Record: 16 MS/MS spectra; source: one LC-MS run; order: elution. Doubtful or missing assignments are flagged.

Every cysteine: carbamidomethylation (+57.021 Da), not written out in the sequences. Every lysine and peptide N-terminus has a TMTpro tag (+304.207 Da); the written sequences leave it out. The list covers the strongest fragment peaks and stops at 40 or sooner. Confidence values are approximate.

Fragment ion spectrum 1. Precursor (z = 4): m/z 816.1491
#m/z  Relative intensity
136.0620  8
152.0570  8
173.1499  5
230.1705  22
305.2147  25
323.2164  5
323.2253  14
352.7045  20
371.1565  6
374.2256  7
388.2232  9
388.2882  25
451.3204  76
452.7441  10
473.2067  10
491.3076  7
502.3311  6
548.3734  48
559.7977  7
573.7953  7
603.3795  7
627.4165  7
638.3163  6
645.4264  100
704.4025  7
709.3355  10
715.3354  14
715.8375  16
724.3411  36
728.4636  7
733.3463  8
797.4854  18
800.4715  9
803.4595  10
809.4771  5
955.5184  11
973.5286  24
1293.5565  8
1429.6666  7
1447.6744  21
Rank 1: RSSS(+79.97)AENQEGDPGTDKST(+79.97)PPK selected as M+1 (prob. 0.40); alternatively RS(+79.97)SSAENQEGDPGTDKST(+79.97)PPK selected as M+1 (prob. 0.20); alternatively RSS(+79.97)SAENQEGDPGTDKST(+79.97)PPK selected as M+1 (prob. 0.15); alternatively RSSS(+79.97)AENQEGDPGTDKS(+79.97)TPPK selected as M+1 (prob. 0.05)
Fragment assignments for the leading candidate:
- tag ion, 305.2147
- y3^2+, 323.2164
- b4-H3PO4^2+, 352.7045
- internal DPGT, 371.1565
- b5-H3PO4^2+, 388.2232
- y1, 451.3204
- b6-H3PO4^2+, 452.7441
- y2, 548.3734
- b8-H3PO4^2+, 573.7953
- y3-H2O, 627.4165
- b9-H3PO4^2+, 638.3163
- y3, 645.4264
- b4-H3PO4, 704.4025
- b11-H3PO4^2+, 724.3411
- y4-H3PO4, 728.4636
- internal PGTDK, 803.4595
- y10-H3PO4^2+, 809.4771
- b11-H3PO4, 1447.6744

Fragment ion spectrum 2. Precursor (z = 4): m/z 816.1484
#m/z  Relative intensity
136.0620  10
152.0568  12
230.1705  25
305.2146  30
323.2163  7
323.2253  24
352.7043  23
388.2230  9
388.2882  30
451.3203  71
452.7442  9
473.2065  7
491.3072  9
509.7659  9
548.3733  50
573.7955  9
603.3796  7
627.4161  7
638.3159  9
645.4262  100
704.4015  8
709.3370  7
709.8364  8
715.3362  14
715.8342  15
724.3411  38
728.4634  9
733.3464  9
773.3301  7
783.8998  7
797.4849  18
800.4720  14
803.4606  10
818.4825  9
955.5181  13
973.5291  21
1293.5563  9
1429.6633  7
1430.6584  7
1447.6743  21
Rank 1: RSSS(+79.97)AENQEGDPGTDKST(+79.97)PPK selected as M+1 (prob. 0.40); alternatively RS(+79.97)SSAENQEGDPGTDKST(+79.97)PPK selected as M+1 (prob. 0.20); alternatively RSS(+79.97)SAENQEGDPGTDKST(+79.97)PPK selected as M+1 (prob. 0.20); alternatively RSSS(+79.97)AENQEGDPGTDKS(+79.97)TPPK selected as M+1 (prob. 0.05)
Fragment assignments for the leading candidate:
- tag ion, 305.2146
- y3^2+, 323.2163
- b4-H3PO4^2+, 352.7043
- b5-H3PO4^2+, 388.2230
- y1, 451.3203
- b6-H3PO4^2+, 452.7442
- b7-H3PO4^2+, 509.7659
- y2, 548.3733
- b8-H3PO4^2+, 573.7955
- y3-H2O, 627.4161
- b9-H3PO4^2+, 638.3159
- y3, 645.4262
- b4-H3PO4, 704.4015
- b11-H3PO4^2+, 724.3411
- y4-H3PO4, 728.4634
- b11^2+, 773.3301
- internal PGTDK, 803.4606
- b11-H3PO4, 1447.6743

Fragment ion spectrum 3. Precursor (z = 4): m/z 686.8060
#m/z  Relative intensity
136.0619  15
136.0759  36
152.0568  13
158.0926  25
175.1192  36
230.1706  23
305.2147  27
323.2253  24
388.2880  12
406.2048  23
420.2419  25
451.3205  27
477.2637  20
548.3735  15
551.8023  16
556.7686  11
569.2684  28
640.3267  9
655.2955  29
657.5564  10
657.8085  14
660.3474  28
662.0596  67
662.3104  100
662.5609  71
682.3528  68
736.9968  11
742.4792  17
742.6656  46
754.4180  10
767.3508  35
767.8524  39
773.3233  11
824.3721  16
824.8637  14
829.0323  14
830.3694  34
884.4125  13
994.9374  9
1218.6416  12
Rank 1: DGYGGSRDSYSSS(+79.97)RSDLYSSGR selected as M+1 (prob. 0.20); alternatively DGYGGSRDS(+79.97)YSSSRSDLYSSGR selected as M+1 (prob. 0.20); alternatively DGYGGSRDSYSS(+79.97)SRSDLYSSGR selected as M+1 (prob. 0.20); alternatively DGYGGSRDSYS(+79.97)SSRSDLYSSGR selected as M+1 (prob. 0.20)
Fragment assignments for the leading candidate:
- imm(Y), 136.0759
- y1-NH3, 158.0926
- y1, 175.1192
- tag ion, 305.2147
- y4, 406.2048
- b1, 420.2419
- b2, 477.2637
- b8^2+, 556.7686
- y5, 569.2684
- b3, 640.3267
- prec-H3PO4^4+, 662.0596
- prec-H3PO4^4+ 13C, 662.3104
- prec-H3PO4^4+ 13C2, 662.5609
- y6, 682.3528
- y14-H3PO4^2+, 767.3508
- y14-H3PO4^2+ 13C, 767.8524
- y15-H3PO4^2+, 824.8637
- y8, 884.4125

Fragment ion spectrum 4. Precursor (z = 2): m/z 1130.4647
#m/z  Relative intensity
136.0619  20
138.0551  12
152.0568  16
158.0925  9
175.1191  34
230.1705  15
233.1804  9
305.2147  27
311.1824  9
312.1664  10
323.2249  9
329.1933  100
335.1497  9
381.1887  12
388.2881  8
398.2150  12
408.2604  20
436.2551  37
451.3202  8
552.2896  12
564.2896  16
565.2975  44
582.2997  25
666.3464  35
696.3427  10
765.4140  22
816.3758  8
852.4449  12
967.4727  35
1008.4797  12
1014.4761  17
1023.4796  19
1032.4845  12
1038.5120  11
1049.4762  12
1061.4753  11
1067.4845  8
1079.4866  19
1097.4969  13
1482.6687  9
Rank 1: METVSNAS(+79.97)SSSNPSS(+79.97)PGR selected as M+1 (prob. 0.15); alternatively METVSN(+0.98)AS(+79.97)S(+79.97)SSNPSSPGR (prob. 0.15); alternatively METVSNASS(+79.97)SSNPSS(+79.97)PGR selected as M+1 (prob. 0.10); alternatively METVSNASSSS(+79.97)NPSS(+79.97)PGR selected as M+1 (prob. 0.10)
Fragment assignments for the leading candidate:
- y1-NH3, 158.0925
- y1, 175.1191
- tag ion, 305.2147
- y3-H2O, 311.1824
- y3-NH3, 312.1664
- y3, 329.1933
- y4-H3PO4, 398.2150
- a1, 408.2604
- b1, 436.2551
- b2, 565.2975
- y6-H3PO4, 582.2997
- b3, 666.3464
- y7-H3PO4, 696.3427
- b4, 765.4140
- b5, 852.4449

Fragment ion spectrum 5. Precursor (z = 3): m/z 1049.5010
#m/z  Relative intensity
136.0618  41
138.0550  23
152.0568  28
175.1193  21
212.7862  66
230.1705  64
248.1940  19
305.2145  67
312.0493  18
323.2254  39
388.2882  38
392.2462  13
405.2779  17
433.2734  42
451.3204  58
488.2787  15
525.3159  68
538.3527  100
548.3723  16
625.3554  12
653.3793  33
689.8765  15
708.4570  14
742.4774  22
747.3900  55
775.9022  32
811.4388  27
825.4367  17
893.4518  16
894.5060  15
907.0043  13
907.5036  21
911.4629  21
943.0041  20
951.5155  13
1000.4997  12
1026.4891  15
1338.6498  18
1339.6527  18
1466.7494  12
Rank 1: QKS(+79.97)DAEEDGVTGSQDEEDSK (prob. 0.99)
Precursor mass error: +1.7 ppm
Fragment assignments:
- tag ion, 305.2145
- a1, 405.2779
- b1, 433.2734
- y1, 451.3204
- b4-H3PO4^2+, 525.3159
- y2, 538.3527
- b6-H3PO4^2+, 625.3554
- y3, 653.3793
- b7-H3PO4^2+, 689.8765
- b8-H3PO4^2+, 747.3900
- b9-H3PO4^2+, 775.9022
- b10-H3PO4^2+, 825.4367
- y5-H2O, 893.4518
- y5, 911.4629
- y6, 1026.4891

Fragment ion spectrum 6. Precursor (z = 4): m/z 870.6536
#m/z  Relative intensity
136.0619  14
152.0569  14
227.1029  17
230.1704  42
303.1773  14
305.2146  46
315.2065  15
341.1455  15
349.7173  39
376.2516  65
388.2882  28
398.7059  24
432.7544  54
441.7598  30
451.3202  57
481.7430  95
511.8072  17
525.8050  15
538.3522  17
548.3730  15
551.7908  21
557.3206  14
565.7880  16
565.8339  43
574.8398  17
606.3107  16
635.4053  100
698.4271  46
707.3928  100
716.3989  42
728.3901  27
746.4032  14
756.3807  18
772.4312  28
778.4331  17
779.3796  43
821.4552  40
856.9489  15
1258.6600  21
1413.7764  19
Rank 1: APRS(+79.97)PS(+79.97)PAPENTPSDPADQGART(+79.97)PSK (prob. 0.55); alternatively APRS(+79.97)PSPAPENT(+79.97)PSDPADQGART(+79.97)PSK (prob. 0.30)
Fragment assignments for the leading candidate:
- internal PE, 227.1029
- tag ion, 305.2146
- b3^2+, 315.2065
- internal PEN, 341.1455
- b4-H3PO4^2+, 349.7173
- b1, 376.2516
- b4^2+, 398.7059
- y1, 451.3202
- b6-H3PO4^2+, 481.7430
- y2, 538.3522
- b8-H3PO4^2+, 565.7880
- y8-H3PO4^2+, 565.8339
- y8-NH3^2+, 606.3107
- y3, 635.4053
- b4-H3PO4, 698.4271
- y11-H3PO4^2+, 707.3928
- y11^2+, 756.3807
- b4-NH3, 779.3796
- y14-H3PO4^2+, 856.9489
- y11-H3PO4, 1413.7764

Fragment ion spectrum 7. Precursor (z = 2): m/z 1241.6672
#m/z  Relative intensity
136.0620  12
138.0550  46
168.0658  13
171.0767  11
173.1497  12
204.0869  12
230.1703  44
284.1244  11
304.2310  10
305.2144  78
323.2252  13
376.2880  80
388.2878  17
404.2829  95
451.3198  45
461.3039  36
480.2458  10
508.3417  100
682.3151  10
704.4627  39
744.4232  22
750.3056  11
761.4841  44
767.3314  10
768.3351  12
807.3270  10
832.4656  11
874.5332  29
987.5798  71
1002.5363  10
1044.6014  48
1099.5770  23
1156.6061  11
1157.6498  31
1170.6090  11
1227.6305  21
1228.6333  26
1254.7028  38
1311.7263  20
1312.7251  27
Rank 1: VGPPGPS(+79.97)GNAGPPGPPGPVGK selected as M+1 (prob. 0.85)
Fragment assignments:
- tag ion, 305.2144
- a1, 376.2880
- b1, 404.2829
- y1, 451.3198
- b2, 461.3039
- y2, 508.3417
- y4, 704.4627
- y5, 761.4841

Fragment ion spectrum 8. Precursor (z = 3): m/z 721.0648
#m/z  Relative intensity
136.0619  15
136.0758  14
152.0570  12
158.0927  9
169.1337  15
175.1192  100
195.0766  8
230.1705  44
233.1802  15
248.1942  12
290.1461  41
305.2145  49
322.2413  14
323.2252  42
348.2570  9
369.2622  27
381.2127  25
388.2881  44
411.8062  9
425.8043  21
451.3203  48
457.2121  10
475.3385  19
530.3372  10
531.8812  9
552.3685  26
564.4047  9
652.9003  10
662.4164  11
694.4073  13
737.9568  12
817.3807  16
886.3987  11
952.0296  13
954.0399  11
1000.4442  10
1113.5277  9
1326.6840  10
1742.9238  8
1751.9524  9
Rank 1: KLVINGGNGT(+79.97)VEDR selected as M+1 (prob. 0.99)
Fragment assignments:
- y1-NH3, 158.0927
- y1, 175.1192
- y2, 290.1461
- tag ion, 305.2145
- b1^2+, 369.2622
- b2^2+, 425.8043
- b3^2+, 475.3385
- b4^2+, 531.8812
- y9-H3PO4, 886.3987
- y10-H3PO4, 1000.4442
- y11-H3PO4, 1113.5277

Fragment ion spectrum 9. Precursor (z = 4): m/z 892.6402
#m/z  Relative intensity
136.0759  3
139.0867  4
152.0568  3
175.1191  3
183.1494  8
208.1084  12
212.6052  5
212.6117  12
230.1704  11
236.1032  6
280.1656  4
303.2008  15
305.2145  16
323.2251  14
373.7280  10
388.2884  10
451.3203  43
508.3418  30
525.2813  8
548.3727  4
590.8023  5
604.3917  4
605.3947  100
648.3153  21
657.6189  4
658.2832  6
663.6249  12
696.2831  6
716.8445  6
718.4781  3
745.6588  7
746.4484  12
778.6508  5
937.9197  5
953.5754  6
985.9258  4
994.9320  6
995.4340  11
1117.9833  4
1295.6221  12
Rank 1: GRLDSSEMDHS(+79.97)ENEDYTM(+15.99)SS(+79.97)PLPGK selected as M+1 (prob. 0.45); alternatively GRLDSSEMDHS(+79.97)ENEDYTM(+15.99)S(+79.97)SPLPGK selected as M+1 (prob. 0.15); alternatively GRLDSSEMDHSENEDYTM(+15.99)S(+79.97)S(+79.97)PLPGK selected as M+1 (prob. 0.05); alternatively GRLDSSEMDHS(+79.97)ENEDY(+79.97)TM(+15.99)SSPLPGK selected as M+1 (prob. 0.05)
Fragment assignments for the leading candidate:
- imm(Y), 136.0759
- y3^2+, 303.2008
- tag ion, 305.2145
- b4^2+, 373.7280
- y1, 451.3203
- y2, 508.3418
- b7^2+, 525.2813
- b8^2+, 590.8023
- y3, 605.3947
- b9^2+, 648.3153
- b15^3+, 696.2831
- b10^2+, 716.8445
- y4, 718.4781
- b4, 746.4484
- b15-H3PO4^2+, 994.9320
- b15-H3PO4^2+ 13C, 995.4340
- b9, 1295.6221

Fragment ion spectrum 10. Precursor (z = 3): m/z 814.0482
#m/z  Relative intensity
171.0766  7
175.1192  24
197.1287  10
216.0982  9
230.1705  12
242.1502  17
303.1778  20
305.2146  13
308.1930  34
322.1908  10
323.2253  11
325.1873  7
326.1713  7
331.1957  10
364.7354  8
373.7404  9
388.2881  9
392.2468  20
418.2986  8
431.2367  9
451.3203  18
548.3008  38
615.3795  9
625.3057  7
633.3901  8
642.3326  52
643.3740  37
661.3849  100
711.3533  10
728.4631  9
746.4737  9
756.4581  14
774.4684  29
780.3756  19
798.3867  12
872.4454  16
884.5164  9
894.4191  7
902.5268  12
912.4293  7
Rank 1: SSS(+79.97)LIQLTSQNSS(+79.97)PNQQR selected as M+1 (prob. 0.60); alternatively SS(+79.97)SLIQLTSQNSS(+79.97)PNQQR selected as M+1 (prob. 0.30)
Fragment assignments for the leading candidate:
- y1, 175.1192
- internal SQ, 216.0982
- internal IQ, 242.1502
- y2, 303.1778
- tag ion, 305.2146
- b1, 392.2468
- y3, 431.2367
- b3-H3PO4, 548.3008
- y5-NH3, 625.3057
- y5, 642.3326
- b4-H3PO4, 661.3849
- y6-H3PO4, 711.3533
- b5-H3PO4, 774.4684
- y7-H3PO4, 798.3867
- b5, 872.4454
- b6-H3PO4, 902.5268
- y8-H3PO4, 912.4293

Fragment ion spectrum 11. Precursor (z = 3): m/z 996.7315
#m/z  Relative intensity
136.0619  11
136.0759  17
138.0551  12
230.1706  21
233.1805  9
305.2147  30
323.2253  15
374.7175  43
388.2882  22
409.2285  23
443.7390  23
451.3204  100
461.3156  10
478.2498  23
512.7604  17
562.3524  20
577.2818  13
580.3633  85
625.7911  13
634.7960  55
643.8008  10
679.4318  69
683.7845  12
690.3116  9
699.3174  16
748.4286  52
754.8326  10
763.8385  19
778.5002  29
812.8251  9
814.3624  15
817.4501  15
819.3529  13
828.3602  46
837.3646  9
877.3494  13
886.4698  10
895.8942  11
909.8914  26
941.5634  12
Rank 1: RTADS(+79.97)S(+79.97)S(+79.97)S(+79.97)EDEEEYVVEK (prob. 0.90)
Precursor mass error: +2.2 ppm
Fragment assignments:
- imm(Y), 136.0759
- tag ion, 305.2147
- b4^2+, 374.7175
- b5-H3PO4^2+, 409.2285
- y1, 451.3204
- b1, 461.3156
- y2-H2O, 562.3524
- y2, 580.3633
- y3, 679.4318
- b4, 748.4286
- y4, 778.5002
- b5-H3PO4, 817.4501
- y5, 941.5634

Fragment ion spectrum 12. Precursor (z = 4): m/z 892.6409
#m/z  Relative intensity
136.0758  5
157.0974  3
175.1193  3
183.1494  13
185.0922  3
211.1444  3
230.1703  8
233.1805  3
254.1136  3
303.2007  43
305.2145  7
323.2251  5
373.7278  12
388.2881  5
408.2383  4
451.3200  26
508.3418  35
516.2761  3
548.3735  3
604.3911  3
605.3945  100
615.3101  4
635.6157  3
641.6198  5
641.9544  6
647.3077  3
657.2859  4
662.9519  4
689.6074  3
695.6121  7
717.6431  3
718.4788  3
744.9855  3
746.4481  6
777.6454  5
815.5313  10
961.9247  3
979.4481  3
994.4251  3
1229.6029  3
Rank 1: GRLDS(+79.97)SEM(+15.99)DHSENEDYTMSS(+79.97)PLPGK selected as M+1 (prob. 0.45); alternatively GRLDS(+79.97)SEM(+15.99)DHSENEDYTMS(+79.97)SPLPGK selected as M+1 (prob. 0.10); alternatively GRLDS(+79.97)SEM(+15.99)DHS(+79.97)ENEDYTMSSPLPGK selected as M+1 (prob. 0.10); alternatively GRLDS(+79.97)SEM(+15.99)DHSENEDYT(+79.97)MSSPLPGK selected as M+1 (prob. 0.05)
Fragment assignments for the leading candidate:
- imm(Y), 136.0758
- internal PL-CO, 183.1494
- internal PL, 211.1444
- y3^2+, 303.2007
- tag ion, 305.2145
- b4^2+, 373.7278
- b5-H3PO4^2+, 408.2383
- y1, 451.3200
- y2, 508.3418
- b7-H3PO4^2+, 516.2761
- y3, 605.3945
- b9-H3PO4^2+, 647.3077
- y4, 718.4788
- b4, 746.4481
- y5, 815.5313

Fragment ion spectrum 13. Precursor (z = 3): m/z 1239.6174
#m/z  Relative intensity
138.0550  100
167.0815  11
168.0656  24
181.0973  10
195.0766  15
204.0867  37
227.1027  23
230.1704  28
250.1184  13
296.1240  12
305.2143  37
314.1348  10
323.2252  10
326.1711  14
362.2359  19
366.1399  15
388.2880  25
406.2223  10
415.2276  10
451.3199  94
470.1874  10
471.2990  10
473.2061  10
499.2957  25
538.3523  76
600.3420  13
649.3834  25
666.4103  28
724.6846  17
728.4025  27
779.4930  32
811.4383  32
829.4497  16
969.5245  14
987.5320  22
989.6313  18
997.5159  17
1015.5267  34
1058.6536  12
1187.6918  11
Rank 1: GHTQTWPDTSSPEVM(+15.99)QTQVES(+79.97)PLLQSK selected as M+1 (prob. 0.90); alternatively GHTQTWPDTSS(+79.97)PEVM(+15.99)QTQVESPLLQSK selected as M+1 (prob. 0.05)
Fragment assignments for the leading candidate:
- internal PE, 227.1027
- internal PDT-H2O, 296.1240
- tag ion, 305.2143
- internal PDT, 314.1348
- internal PEV, 326.1711
- b1, 362.2359
- b5-H2O^2+, 406.2223
- b5^2+, 415.2276
- y1, 451.3199
- a2, 471.2990
- internal PEVM(+15.99), 473.2061
- b2, 499.2957
- y2, 538.3523
- b3, 600.3420
- y3-NH3, 649.3834
- y3, 666.4103
- b4, 728.4025
- y4, 779.4930
- b5-H2O, 811.4383
- b5, 829.4497
- a6, 987.5320
- y6, 989.6313
- b6-H2O, 997.5159
- b6, 1015.5267
- y7-H3PO4, 1058.6536
- y8-H3PO4, 1187.6918

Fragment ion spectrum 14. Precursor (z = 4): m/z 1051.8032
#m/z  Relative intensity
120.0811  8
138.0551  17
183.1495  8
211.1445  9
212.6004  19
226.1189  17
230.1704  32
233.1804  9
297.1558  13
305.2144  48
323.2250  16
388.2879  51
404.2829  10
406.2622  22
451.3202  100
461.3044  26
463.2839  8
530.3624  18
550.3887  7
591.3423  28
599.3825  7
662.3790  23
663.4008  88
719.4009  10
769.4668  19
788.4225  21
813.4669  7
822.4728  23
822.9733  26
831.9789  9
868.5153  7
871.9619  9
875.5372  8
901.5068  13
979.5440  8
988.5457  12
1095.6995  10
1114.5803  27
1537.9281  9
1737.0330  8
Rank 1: TGQAGS(+79.97)LSGS(+79.97)PKPFSPQAPTPIMTKPDK selected as M+2 (prob. 0.30); alternatively TGQAGS(+79.97)LSGSPKPFS(+79.97)PQAPTPIMTKPDK selected as M+2 (prob. 0.30); alternatively TGQAGSLSGS(+79.97)PKPFS(+79.97)PQAPTPIMTKPDK selected as M+2 (prob. 0.15)
Fragment assignments for the leading candidate:
- imm(F), 120.0811
- internal PI-CO, 183.1495
- internal PI, 211.1445
- internal PQ, 226.1189
- internal PQA, 297.1558
- tag ion, 305.2144
- b1, 406.2622
- y1, 451.3202
- b2, 463.2839
- internal PK, 530.3624
- b3, 591.3423
- b4, 662.3790
- y3, 663.4008
- b5, 719.4009
- y8^2+, 769.4668
- b6-H3PO4, 788.4225
- y10^2+, 868.5153
- internal PIMTK, 875.5372
- b7-H3PO4, 901.5068
- b8-H3PO4, 988.5457
- y4, 1095.6995
- y8, 1537.9281

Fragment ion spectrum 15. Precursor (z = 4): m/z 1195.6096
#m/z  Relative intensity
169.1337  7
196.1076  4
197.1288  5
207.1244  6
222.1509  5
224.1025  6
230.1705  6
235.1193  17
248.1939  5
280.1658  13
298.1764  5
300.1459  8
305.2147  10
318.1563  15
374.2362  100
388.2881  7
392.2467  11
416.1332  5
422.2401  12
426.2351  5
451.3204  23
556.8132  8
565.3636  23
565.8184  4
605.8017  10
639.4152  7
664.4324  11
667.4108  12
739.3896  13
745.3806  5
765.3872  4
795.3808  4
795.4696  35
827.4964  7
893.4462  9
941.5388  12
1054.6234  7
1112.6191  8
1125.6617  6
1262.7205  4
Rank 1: S(+79.97)PPVQPHT(+79.97)PVTISLGTAPSLQNNQPVEFNHAINYVNK selected as M+2 (prob. 0.60); alternatively S(+79.97)PPVQPHTPVTISLGTAPS(+79.97)LQNNQPVEFNHAINYVNK selected as M+2 (prob. 0.10); alternatively S(+79.97)PPVQPHTPVTIS(+79.97)LGTAPSLQNNQPVEFNHAINYVNK selected as M+2 (prob. 0.10); alternatively S(+79.97)PPVQPHTPVTISLGT(+79.97)APSLQNNQPVEFNHAINYVNK selected as M+2 (prob. 0.05)
Fragment assignments for the leading candidate:
- internal PVT-H2O, 280.1658
- internal PVT, 298.1764
- tag ion, 305.2147
- internal PHT(+79.97), 416.1332
- internal PPVQ, 422.2401
- internal PSLQ, 426.2351
- y1, 451.3204
- y2, 565.3636
- b8-H3PO4^2+, 605.8017
- y3, 664.4324
- b4-H3PO4, 667.4108
- b4, 765.3872
- b5-H3PO4, 795.4696
- y4, 827.4964
- b5, 893.4462
- y5, 941.5388
- y6, 1054.6234
- y7, 1125.6617
- y8, 1262.7205

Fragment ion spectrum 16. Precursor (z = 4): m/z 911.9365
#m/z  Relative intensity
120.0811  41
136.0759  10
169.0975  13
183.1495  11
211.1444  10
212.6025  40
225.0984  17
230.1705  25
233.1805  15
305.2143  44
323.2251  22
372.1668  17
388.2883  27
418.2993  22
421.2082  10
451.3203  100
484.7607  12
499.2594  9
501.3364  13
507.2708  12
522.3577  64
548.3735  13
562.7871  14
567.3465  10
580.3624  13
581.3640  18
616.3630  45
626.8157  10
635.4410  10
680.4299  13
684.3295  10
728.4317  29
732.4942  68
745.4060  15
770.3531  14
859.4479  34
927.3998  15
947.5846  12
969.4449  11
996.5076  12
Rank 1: LYFHS(+79.97)DTCLPLRPQEM(+15.99)EVDSEDEK selected as M+2 (prob. 0.30); alternatively LYFHSDTCLPLRPQEM(+15.99)EVDS(+79.97)EDEK selected as M+2 (prob. 0.15); alternatively LYFHSDT(+79.97)CLPLRPQEM(+15.99)EVDSEDEK selected as M+2 (prob. 0.10)
Fragment assignments for the leading candidate:
- imm(F), 120.0811
- imm(Y), 136.0759
- tag ion, 305.2143
- b1, 418.2993
- y1, 451.3203
- y2, 580.3624
- b2, 581.3640
- b3, 728.4317

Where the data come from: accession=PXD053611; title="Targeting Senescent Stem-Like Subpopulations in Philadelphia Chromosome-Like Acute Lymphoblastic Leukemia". This sample is of Mus musculus origin. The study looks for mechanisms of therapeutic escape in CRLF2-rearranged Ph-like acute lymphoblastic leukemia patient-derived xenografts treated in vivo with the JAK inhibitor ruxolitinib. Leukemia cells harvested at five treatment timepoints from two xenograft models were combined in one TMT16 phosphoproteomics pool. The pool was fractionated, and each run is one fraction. Sample details: run type: fraction series; material: leukemia cells from xenograft; health: CRLF2-rearranged Ph-like B-cell acute lymphoblastic leukemia; treatment: ruxolitinib in vivo; extract: TiO2 phosphopeptide enrichment; mixed channels: ruxolitinib 0, 3, 7, 28, 56 days in two xenograft models; fraction: 13. The peptides result from digestion with trypsin. The instrument in this experiment was Q Exactive HF; ions were fragmented by HCD.